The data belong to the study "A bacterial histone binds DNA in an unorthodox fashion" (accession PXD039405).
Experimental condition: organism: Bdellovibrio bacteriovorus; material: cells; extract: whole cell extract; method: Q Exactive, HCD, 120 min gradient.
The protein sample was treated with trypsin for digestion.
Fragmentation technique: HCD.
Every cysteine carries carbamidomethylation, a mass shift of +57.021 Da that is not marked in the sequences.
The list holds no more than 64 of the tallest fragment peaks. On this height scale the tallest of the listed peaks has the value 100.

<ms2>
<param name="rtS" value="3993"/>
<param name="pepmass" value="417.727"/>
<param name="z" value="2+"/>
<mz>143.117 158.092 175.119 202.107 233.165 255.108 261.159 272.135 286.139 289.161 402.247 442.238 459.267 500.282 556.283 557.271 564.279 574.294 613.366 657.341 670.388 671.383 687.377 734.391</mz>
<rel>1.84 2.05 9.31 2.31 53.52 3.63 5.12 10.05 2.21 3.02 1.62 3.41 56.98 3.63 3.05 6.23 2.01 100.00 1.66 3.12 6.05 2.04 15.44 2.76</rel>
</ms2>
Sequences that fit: {"FIDGLNR": "low", "FIDGINR": "low"}
Leucine and isoleucine cannot be told apart here.
Observed mass: 833.439 Da
Matched peaks under the best match: 574.294 (y5) | 459.267 (y4) | 233.165 (a2) | 687.377 (y6) | 272.135 (y2-NH3) | 175.119 (y1) | 557.271 (y5-NH3) | 261.159 (b2) | 442.238 (y4-NH3) | 556.283 (y5-H2O) | 289.161 (y2) | 286.139 (IDG internal) | 158.092 (y1-NH3) | 402.247 (y3)